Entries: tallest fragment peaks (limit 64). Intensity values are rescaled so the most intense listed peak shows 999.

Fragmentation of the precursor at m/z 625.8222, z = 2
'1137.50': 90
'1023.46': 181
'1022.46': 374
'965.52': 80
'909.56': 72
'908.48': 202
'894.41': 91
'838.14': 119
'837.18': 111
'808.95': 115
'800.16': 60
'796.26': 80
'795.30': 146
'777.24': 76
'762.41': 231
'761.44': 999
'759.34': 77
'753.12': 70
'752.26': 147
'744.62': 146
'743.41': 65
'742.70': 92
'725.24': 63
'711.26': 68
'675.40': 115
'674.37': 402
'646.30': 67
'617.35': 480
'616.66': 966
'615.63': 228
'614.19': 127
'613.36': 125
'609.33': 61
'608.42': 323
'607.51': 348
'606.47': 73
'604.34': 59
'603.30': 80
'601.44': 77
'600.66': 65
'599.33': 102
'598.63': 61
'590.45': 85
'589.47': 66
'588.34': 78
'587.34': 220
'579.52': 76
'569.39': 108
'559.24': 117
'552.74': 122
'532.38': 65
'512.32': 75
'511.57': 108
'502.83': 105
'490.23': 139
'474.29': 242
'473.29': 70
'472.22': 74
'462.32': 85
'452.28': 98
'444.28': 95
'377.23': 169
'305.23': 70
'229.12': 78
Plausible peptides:
- IDGGFSSINNVK	almost certain
Mods: none
Chemical formula: C54H87N15O19
Precursor error: -0.3 ppm
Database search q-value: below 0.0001
Protein match: alpha-1,2-Mannosidase (A0A8W8L992)
Position in protein: 598-609
Species: Magallana gigas
Measured neutral mass: 1249.630 Da
Order taken from the database: N9-K12
Fragment assignments: a(5) at 462.32, b(5)-H2O at 472.22, y(4) at 474.29, b(5) at 490.23, b(6)-H2O at 559.24, y(11)^2 or y(5)-H2O at 569.39, y(5) at 587.34, y(5)+i at 588.34, p-H2O^2 at 616.66, b(7)-H2O at 646.30, y(6) at 674.37, y(6)+i at 675.40, y(7)-H2O at 743.41, b(8)-H2O at 759.34, y(7) at 761.44, y(7)+i at 762.41, b(8) at 777.24, y(8) at 908.48, y(8)+i at 909.56, y(9) at 965.52, y(10) at 1022.46, y(10)+i at 1023.46, y(11) at 1137.50

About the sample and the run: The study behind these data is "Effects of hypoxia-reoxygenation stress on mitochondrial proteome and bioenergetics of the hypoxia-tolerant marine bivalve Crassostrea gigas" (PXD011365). Origin (species): Magallana gigas. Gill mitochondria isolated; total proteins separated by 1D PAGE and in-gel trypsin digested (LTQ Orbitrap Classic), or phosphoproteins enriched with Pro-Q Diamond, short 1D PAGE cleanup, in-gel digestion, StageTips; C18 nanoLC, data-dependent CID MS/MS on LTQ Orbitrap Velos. Recorded for this sample: material: gill mitochondria; extract: phosphoprotein-enriched mitochondrial proteins. The protease here was trypsin. Fragment m/z values are accurate only to about 0.5.